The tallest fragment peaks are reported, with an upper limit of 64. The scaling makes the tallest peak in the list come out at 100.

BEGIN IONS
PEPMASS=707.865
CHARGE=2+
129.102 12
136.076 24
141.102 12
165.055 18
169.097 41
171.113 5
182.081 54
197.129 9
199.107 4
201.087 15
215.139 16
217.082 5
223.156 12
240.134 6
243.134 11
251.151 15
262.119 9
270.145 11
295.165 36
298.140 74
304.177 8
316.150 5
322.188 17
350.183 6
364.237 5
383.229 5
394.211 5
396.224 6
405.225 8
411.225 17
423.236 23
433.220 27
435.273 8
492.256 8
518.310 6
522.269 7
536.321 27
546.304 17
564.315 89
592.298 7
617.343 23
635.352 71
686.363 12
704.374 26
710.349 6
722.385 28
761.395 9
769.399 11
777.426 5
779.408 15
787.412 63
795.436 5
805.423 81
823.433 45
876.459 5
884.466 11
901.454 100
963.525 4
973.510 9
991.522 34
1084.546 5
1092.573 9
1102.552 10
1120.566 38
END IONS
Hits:
1. EAIHIASTPAELY | almost certain
Mods: none
Chemical formula: C64H99N15O21
Calculated monoisotopic mass: 1413.7140 Da
Backbone bonds with an ion: 8 of 12
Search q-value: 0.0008
Peptide ends: one end was not made by the enzyme
Order taken from the database: E1-A2, I3-I5, P9-A10
Assigned peaks: b5 at 564.315; b8-H2O at 805.423; internal PAE at 298.140; b6 at 635.352; y1 at 182.081; b8 at 823.433; internal PA at 169.097; b11 at 1120.566; y2 at 295.165; b10 at 991.522; b7 at 722.385; b4-H2O at 433.220; a5 at 536.321; b7-H2O at 704.374; Imm-Y at 136.076; b6-H2O at 617.343; b5-H2O at 546.304; internal PAEL at 411.225; internal AIH at 322.188; internal EL-CO at 215.139; b2 at 201.087; internal IH at 251.151; internal IH-CO at 223.156; internal PA-CO at 141.102; internal TPA at 270.145; internal EL at 243.134; b11-H2O at 1102.552; a11 at 1092.573; b10-H2O at 973.510; internal AIHI at 435.273; y5 at 592.298; internal TP-CO at 171.113; a8 at 795.436; internal IHI at 364.237; internal TP at 199.107; a10 at 963.525

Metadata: Organism of origin: Caenorhabditis elegans. The sample: strain: syp-4::ha(ie29); gfp::cosa-1(meIs8); genotype: HA-tagged SYP-4, GFP-tagged COSA-1; material: meiotic nuclei from germline; time: young adult (48 hours after L1); medium: peptone-enriched nematode growth medium with E. coli OP50; treatment: bait: anti-HA antibody (SYP-4::HA); extract: anti-HA immunoprecipitation, in-gel digestion. Protease for the digest: chymotrypsin.